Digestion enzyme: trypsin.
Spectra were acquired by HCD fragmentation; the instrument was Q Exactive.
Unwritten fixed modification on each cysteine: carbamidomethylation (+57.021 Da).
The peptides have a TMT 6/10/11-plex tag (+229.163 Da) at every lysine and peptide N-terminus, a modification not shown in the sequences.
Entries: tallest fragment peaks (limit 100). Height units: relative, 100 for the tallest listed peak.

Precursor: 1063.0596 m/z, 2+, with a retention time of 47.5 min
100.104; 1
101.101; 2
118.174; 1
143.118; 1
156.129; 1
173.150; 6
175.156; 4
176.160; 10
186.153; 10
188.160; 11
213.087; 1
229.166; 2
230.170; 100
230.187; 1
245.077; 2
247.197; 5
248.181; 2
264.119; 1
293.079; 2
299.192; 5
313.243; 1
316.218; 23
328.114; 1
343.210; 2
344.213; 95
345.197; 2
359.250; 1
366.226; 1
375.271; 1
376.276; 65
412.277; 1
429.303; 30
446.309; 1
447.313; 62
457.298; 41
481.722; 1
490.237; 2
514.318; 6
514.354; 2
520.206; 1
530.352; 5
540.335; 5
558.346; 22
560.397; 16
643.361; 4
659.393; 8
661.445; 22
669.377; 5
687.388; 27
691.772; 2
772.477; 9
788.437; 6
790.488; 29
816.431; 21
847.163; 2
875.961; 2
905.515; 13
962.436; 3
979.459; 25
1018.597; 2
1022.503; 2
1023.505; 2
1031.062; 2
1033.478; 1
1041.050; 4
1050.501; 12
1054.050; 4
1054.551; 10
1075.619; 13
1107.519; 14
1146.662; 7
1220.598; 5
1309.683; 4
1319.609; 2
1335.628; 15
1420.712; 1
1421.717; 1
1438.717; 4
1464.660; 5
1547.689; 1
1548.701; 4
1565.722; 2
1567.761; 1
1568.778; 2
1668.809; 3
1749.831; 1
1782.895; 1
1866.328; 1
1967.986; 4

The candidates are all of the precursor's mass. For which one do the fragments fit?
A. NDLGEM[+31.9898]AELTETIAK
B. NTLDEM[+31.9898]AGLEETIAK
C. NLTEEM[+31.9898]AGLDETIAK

(C)

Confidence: strong, 90%
Labelled peaks: 230.17 [intact tag] | 245.08 [DE internal] | 293.08 [EM[+31.9898] internal] | 316.22 [a(1)] | 344.21 [b(1)] | 359.25 [y(1)-NH3] | 376.28 [y(1)] | 429.30 [a(2)] | 447.31 [y(2)] | 457.30 [b(2)] | 530.35 [a(3)] | 540.34 [b(3)-H2O] | 558.35 [b(3)] | 560.40 [y(3)] | 659.39 [a(4)] | 661.45 [y(4)] | 669.38 [b(4)-H2O] | 687.39 [b(4)] | 772.48 [y(5)-H2O] | 788.44 [a(5)] | 790.49 [y(5)] | 816.43 [b(5)] | 905.52 [y(6)] | 962.44 [b(6)-NH3] | 979.46 [b(6)] | 1018.60 [y(7)] | 1022.50 [a(7)] | 1023.51 [a(7) isotope] | 1033.48 [b(7)-NH3] | 1050.50 [b(7)] | 1054.05 [precursor-H2O^2+] | 1054.55 [precursor-NH3^2+] | 1075.62 [y(8)] | 1107.52 [b(8)] | 1146.66 [y(9)] | 1220.60 [b(9)] | 1309.68 [y(10)] | 1335.63 [b(10)] | 1420.71 [y(11)-H2O] | 1421.72 [y(11)-H2O isotope] | 1464.66 [b(11)] | 1548.70 [b(12)-NH3] | 1565.72 [b(12)] | 1567.76 [y(12)] | 1668.81 [y(13)] | 1749.83 [b(14)]